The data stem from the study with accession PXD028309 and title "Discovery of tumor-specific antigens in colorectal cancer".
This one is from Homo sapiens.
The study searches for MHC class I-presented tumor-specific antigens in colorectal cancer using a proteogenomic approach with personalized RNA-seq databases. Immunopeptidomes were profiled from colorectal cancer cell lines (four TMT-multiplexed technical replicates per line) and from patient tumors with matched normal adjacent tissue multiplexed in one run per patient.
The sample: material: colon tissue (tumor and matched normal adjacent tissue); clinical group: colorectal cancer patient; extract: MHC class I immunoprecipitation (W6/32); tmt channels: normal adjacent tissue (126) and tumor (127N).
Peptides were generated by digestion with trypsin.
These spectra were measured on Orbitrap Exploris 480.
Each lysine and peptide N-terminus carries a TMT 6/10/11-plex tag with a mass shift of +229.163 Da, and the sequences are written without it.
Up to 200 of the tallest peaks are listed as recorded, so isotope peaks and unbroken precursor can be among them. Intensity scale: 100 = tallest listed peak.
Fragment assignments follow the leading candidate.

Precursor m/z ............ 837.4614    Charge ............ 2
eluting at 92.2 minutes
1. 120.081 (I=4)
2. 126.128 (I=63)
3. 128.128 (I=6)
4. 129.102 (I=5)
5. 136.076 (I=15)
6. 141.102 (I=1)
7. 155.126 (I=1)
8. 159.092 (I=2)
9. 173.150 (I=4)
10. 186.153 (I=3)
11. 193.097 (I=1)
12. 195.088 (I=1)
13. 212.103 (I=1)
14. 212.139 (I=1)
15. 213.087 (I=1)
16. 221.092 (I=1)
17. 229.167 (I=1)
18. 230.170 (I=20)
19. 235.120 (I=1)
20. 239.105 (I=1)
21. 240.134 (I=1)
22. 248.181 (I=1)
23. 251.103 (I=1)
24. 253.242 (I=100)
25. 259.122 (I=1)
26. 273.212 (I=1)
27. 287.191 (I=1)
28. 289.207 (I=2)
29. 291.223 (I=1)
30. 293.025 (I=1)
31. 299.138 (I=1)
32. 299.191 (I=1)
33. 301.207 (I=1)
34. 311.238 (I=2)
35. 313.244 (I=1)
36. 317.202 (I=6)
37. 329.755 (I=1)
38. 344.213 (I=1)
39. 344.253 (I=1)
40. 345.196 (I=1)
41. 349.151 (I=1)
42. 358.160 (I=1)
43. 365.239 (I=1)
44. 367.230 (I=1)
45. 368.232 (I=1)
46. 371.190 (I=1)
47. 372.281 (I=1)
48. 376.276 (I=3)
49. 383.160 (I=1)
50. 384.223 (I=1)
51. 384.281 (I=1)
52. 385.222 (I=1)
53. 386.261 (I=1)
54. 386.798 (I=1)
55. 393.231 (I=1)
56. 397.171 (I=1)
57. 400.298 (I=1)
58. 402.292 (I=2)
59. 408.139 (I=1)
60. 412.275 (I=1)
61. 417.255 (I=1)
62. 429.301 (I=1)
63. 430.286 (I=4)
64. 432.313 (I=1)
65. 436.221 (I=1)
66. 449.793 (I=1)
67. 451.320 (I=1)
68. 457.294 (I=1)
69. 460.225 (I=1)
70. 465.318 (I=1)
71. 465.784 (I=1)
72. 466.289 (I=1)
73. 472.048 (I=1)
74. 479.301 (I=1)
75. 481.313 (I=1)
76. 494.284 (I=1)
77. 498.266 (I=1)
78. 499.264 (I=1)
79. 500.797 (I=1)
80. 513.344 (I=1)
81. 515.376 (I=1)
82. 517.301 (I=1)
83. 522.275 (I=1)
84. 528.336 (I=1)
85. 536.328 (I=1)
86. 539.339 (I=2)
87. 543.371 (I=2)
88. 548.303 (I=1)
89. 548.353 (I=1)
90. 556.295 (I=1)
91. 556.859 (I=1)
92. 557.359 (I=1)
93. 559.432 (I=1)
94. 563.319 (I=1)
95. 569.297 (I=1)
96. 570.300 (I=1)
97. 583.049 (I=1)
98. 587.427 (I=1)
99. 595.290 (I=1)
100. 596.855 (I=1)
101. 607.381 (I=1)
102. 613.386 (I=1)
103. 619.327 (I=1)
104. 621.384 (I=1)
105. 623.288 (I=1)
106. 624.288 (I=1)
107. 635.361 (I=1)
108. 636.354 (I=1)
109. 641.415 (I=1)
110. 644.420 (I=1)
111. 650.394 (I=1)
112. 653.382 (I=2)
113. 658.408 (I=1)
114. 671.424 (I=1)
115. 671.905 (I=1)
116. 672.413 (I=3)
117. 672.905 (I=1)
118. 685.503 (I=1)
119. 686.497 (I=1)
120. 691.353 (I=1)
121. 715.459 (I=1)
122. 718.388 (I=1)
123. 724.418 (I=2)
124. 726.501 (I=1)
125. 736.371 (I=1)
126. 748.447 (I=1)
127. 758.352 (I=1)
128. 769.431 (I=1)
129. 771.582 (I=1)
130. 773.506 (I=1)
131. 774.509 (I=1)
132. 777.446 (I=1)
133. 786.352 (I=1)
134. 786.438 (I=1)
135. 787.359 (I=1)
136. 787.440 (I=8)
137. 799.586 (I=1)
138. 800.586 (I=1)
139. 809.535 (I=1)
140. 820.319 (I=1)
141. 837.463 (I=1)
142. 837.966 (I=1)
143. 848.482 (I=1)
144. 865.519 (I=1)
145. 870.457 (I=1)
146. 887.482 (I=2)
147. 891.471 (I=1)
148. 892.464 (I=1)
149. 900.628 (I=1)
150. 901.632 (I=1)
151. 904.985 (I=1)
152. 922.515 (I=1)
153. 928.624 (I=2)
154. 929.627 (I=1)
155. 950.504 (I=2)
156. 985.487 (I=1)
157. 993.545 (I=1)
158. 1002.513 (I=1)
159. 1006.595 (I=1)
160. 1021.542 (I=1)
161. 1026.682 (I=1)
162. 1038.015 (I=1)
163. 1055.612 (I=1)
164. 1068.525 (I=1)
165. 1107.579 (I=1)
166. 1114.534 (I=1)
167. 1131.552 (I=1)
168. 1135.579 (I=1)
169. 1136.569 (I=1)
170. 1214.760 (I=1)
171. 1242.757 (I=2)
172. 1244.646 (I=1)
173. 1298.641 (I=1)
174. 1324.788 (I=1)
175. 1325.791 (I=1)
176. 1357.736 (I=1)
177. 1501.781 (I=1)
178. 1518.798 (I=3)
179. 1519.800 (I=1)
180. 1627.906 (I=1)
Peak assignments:
ion	m/z
y1	376.276
y2	539.339
y3	653.382
y4	724.418
y5	887.482
y6	1002.513
y7	1131.552
y8	1244.646
b1	317.202
b2	430.286
b3	543.371
b4	672.413
b5	787.440
b6	950.504
b7	1021.542
b8	1135.579
b9	1298.641
y3-NH3	636.354
y5-NH3	870.457
y6-NH3	985.487
y7-NH3	1114.534
b2-H2O	412.275
b5-H2O	769.431
a1	289.207
a2	402.292
a3	515.376
a4	644.420
a6	922.515
a7	993.545
p++	837.463
internal-YAN	349.151
internal-LED	358.160
internal-EDY	408.139
Y immonium	136.076
intact tag	230.170
tag reporter	126.128
tag reporter	128.128
p++ isotope	837.966
Top candidate: SILEDYANYK (99%)
Modified residues: only the fixed ones; Formula: C71[13C]8H122N14[15N]2O23; Theoretical neutral mass: 1672.9078 Da; Bond coverage: 9 of 9; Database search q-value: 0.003; Source protein: Mortality factor 4-like protein 1 (MORF4L1, Q9UBU8); Location: 231-240; Precursor neutral mass: 1672.908 Da; Termini: one end was not made by the enzyme; Order taken from the database: none